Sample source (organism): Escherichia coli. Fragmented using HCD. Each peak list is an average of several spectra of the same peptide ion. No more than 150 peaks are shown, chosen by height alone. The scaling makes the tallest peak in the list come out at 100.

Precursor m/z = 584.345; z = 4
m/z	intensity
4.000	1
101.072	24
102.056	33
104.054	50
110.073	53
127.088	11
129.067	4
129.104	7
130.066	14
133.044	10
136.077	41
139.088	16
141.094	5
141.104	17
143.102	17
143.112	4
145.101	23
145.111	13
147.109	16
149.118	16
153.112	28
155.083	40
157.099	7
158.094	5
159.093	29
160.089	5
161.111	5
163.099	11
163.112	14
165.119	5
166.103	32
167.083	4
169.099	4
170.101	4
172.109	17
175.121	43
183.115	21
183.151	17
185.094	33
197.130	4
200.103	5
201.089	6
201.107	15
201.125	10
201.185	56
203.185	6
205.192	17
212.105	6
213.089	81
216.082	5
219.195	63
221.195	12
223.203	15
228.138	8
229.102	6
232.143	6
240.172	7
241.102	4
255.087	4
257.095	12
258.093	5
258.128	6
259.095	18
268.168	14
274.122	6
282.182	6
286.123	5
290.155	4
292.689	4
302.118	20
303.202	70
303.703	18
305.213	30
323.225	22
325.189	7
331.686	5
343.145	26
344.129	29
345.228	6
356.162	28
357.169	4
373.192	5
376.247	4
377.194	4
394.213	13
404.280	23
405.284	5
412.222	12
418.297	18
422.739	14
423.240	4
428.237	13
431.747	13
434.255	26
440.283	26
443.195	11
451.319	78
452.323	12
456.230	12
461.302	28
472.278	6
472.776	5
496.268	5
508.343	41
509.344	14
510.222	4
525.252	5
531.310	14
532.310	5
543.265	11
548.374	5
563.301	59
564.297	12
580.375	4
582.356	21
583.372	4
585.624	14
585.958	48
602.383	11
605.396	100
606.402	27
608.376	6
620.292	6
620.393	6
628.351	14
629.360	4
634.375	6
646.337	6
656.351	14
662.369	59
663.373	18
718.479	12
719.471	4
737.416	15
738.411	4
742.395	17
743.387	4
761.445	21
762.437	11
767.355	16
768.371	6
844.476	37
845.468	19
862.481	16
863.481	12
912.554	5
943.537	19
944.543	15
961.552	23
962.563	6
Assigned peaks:
451.319	y1
508.343	y2
605.396	y3
303.202	y3^2
718.479	y4
434.255	b1
563.301	b2
662.369	b3
761.445	b4
862.481	b5
961.552	b6
844.476	b5-H2O
943.537	b6-H2O
634.375	a3
228.138	internal-GLG
268.168	internal-PGL
325.189	internal-PGLG
412.222	internal-PGLGS
543.265	internal-PGLGSM
102.056	imm E
104.054	imm M
305.213	whole tag
303.703	y3^2 M+1
452.323	y1 M+1
509.344	y2 M+1
564.297	b2 M+1
606.402	y3 M+1
663.373	b3 M+1
719.471	y4 M+1
762.437	b4 M+1
845.468	b5-H2O M+1
863.481	b5 M+1
944.543	b6-H2O M+1
962.563	b6 M+1
Peptide candidates: {"[iTRAQ8plex]-EEVVTVPGLGSMLLPGK[iTRAQ8plex]": "99%"}
Theoretical neutral mass: 2333.3490 Da | Explained intensity: 36% | Taxon: Escherichia coli